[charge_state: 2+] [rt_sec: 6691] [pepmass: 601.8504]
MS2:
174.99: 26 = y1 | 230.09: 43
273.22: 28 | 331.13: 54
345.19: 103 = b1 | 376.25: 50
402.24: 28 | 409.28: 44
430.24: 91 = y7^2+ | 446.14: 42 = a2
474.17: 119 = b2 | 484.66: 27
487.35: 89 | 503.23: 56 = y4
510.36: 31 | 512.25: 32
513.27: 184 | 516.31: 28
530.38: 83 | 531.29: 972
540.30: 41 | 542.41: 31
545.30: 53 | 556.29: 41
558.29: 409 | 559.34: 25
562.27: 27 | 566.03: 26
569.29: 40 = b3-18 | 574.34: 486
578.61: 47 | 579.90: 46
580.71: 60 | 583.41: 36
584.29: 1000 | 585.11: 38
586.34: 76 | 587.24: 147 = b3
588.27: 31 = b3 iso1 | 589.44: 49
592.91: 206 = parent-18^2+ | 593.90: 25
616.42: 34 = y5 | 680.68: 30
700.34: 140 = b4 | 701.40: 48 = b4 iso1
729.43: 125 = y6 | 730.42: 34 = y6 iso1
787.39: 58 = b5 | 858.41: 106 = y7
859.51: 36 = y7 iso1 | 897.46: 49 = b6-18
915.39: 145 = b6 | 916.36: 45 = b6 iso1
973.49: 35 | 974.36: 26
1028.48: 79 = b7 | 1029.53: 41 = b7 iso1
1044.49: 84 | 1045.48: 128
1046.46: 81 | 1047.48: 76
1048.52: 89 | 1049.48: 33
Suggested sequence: [+229.1629]-DELLSQIR
Posterior probability: 99%
Modifications: a TMT 6/10/11-plex tag on the N-terminus
Elemental formula: C49[13C]4H92N13[15N]O17
Theoretical neutral mass: 1201.6869 Da
Matched intensity: 27%
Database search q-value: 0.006
Protein match: Leucine-rich repeat flightless-interacting protein 2 (Lrrfip2, Q91WK0)
Protein positions: 272-279
Taxon: Mus musculus
Order taken from the database: none

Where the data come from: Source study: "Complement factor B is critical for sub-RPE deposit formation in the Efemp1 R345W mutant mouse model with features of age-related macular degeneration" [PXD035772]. The sample derives from Mus musculus. enzyme=trypsin. Mass spectrometer Orbitrap Fusion Lumos, fragmentation CID. MS2 resolution: low (0.5 m/z tolerance).